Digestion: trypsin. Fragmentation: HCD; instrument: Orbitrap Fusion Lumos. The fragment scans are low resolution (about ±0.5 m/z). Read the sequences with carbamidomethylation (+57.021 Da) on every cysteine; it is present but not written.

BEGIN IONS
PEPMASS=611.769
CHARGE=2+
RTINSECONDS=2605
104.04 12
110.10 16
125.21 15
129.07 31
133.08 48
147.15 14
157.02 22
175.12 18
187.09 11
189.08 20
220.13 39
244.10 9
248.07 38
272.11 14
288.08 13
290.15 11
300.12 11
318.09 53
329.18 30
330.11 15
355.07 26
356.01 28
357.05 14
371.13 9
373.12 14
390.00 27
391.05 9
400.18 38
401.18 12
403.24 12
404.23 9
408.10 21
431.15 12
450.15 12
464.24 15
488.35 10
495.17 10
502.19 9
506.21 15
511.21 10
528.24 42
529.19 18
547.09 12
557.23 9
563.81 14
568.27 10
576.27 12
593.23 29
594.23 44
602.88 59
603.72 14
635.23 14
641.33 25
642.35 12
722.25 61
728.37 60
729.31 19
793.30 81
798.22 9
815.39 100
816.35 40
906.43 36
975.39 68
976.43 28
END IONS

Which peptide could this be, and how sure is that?
CSCSSLQAGPR
Confidence: 99%
Not ruled out: nothing close

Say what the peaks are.
a1 133.08; y1-18 157.02; y1 175.12; a2 220.13; b2 248.07; y2 272.11; y3 329.18; b3-18 390.00; b3-18 13C 391.05; y4 400.18; y4 13C 401.18; b3 408.10; y9^2 488.35; b4 495.17; y5-17 511.21; y5 528.24; y5 13C 529.19; p-18^2 602.88; y6 641.33; y6 13C 642.35; y7 728.37; y7 13C 729.31; y8 815.39; y8 13C 816.35; y9 975.39; y9 13C 976.43

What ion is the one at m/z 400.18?
The peak at m/z 400.18 is assigned to y4, which represents the last 4 residues (AGPR), charge 1+.

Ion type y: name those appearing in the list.
y1, y2, y3, y4, y5, y6, y7, y8 and y9.

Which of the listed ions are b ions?
b2, b3 and b4.